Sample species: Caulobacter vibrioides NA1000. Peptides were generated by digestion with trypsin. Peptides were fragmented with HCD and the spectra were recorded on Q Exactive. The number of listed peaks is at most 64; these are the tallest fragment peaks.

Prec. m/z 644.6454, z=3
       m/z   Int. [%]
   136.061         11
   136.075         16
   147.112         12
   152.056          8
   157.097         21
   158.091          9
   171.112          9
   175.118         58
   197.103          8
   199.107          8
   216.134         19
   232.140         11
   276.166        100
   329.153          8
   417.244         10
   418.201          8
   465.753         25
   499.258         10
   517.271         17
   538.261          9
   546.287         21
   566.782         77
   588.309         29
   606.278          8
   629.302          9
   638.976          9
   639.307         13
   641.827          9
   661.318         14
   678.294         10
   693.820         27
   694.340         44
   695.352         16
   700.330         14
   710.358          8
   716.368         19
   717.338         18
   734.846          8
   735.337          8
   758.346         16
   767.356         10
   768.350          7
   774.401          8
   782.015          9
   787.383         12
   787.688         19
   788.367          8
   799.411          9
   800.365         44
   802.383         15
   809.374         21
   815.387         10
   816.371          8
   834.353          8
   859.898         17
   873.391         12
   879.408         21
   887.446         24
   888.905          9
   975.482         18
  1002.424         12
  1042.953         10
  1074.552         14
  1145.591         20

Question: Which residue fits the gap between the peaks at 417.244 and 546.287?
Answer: The residue mass of glutamate (E) is 129.043, which matches the gap of 129.043.

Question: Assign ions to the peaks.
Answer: 158.091 y1-NH3; 175.118 y1; 197.103 b2-NH3; 329.153 b3; 417.244 y3; 465.753 y7²⁺; 499.258 b5; 546.287 y4; 566.782 y9²⁺; 638.976 precursor-NH3³⁺; 639.307 precursor-NH3³⁺+i; 661.318 y5; 693.820 b12²⁺; 717.338 y11²⁺; 758.346 b13²⁺; 774.401 y6; 800.365 b7; 802.383 y13²⁺; 859.898 y14²⁺; 879.408 b15²⁺; 1002.424 b9

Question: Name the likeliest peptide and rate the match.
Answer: GRDAVWDSDRIDEIER
Confidence in the match: high